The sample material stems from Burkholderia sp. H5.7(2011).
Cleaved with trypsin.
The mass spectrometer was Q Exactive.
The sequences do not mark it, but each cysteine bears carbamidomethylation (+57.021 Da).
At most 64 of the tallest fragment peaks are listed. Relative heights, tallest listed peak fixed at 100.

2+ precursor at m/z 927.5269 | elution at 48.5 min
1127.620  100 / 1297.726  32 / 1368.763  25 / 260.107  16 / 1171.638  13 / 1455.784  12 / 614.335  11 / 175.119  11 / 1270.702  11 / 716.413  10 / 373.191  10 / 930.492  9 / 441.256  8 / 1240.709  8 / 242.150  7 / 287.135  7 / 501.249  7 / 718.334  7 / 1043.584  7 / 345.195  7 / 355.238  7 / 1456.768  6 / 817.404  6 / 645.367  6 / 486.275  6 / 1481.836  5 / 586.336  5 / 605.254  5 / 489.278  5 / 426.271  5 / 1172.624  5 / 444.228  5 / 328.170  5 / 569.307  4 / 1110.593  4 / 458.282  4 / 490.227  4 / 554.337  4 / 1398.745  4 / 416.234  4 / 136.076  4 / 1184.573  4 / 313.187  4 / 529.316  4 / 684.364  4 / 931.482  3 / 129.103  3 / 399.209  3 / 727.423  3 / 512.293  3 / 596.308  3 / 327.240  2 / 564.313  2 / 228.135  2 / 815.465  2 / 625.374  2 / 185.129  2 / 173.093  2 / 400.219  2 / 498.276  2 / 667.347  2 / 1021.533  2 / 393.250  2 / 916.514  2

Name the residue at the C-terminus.
Arginine (R)

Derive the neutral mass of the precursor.
Computed: 1853.039 Da. Method: (m/z − 1.00728) × 2.

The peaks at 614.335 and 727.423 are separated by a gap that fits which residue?
The spacing comes out at 113.088. That corresponds to leucine or isoleucine (L/I), residue mass 113.084.

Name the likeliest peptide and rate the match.
MGALLAGLPQTVGGVTVNR - 99%

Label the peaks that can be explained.
y1 175.119, internal AL 185.129, internal GAL 242.150, b3 260.107, internal VGGV 313.187, a4 345.195, b4 373.191, a5 458.282, b5 486.275, y4 489.278, y11^2 564.313, a7 586.336, b7 614.335, y6 645.367, b8 727.423, y11-17 1110.593, y11 1127.620, y12 1240.709, y13 1297.726, y14 1368.763, y15 1481.836

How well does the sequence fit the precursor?
The expected m/z is 927.5169, making the error +10.8 ppm.

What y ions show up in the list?
y1, y4, y6, y11, y12, y13, y14 and y15.